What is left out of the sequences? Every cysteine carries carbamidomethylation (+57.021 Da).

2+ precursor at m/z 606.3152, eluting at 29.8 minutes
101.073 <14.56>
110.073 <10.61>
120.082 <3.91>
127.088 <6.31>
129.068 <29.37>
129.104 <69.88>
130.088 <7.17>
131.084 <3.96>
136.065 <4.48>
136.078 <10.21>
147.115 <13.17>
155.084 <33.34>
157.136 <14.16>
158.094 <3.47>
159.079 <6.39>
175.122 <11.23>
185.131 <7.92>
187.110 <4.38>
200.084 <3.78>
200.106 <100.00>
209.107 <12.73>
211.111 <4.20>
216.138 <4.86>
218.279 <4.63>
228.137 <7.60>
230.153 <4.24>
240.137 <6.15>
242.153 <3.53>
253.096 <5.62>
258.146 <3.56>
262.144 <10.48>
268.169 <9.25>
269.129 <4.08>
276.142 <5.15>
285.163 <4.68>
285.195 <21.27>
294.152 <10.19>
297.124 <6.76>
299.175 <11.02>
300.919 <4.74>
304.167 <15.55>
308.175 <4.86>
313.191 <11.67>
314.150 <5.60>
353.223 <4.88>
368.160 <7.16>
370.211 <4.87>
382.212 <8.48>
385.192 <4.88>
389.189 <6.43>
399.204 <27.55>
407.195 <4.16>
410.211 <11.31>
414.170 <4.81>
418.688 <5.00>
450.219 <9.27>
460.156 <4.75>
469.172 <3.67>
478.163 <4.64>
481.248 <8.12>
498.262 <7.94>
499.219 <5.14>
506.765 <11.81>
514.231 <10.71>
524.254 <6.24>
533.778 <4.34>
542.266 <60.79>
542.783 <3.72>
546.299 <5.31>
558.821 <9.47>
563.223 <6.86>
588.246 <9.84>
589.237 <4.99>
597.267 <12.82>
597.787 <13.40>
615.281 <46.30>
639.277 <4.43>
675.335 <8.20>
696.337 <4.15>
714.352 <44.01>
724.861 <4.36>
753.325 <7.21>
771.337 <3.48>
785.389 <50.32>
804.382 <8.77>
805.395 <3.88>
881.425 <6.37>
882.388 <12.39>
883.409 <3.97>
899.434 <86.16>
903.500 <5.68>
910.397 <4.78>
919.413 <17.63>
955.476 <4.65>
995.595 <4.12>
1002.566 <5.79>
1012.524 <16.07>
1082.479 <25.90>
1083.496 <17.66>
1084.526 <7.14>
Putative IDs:
- GAALNAVTDHDK 99%
Mods: none; Chemical formula: C50H82N16O19; Theoretical neutral mass: 1210.5942 Da; Mass error: +17.8 ppm; Backbone bonds with an ion: 10 of 11; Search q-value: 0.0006; Measured neutral mass: 1210.616 Da; Order not shown by the fragments: G1-A2
Matched peaks:
101.07	a2
110.07	H immonium
129.07	b2
129.10	y1-H2O
130.09	y1-NH3
147.12	y1
157.14	internal AL-CO
185.13	internal AL
200.11	b3
228.14	internal LN
253.10	internal DH
262.14	y2
285.20	a4
299.18	internal ALN
313.19	b4
370.21	internal AALN
399.20	y3
410.21	b5-NH3
450.22	y8^2+
469.17	internal TDHD
481.25	b6-NH3
506.77	y9^2+
514.23	y4
524.25	b11-H2O^2+
597.27	y5-H2O
615.28	y5
696.34	y6-H2O
714.35	y6
785.39	y7
881.43	y8-H2O
899.43	y8
1012.52	y9

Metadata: Recorded for this sample: material: bacterial cells; medium: meat simulation medium; time: exponential growth phase. The digesting enzyme was trypsin. Acquisition details: instrument Q Exactive HF-X, fragmentation HCD.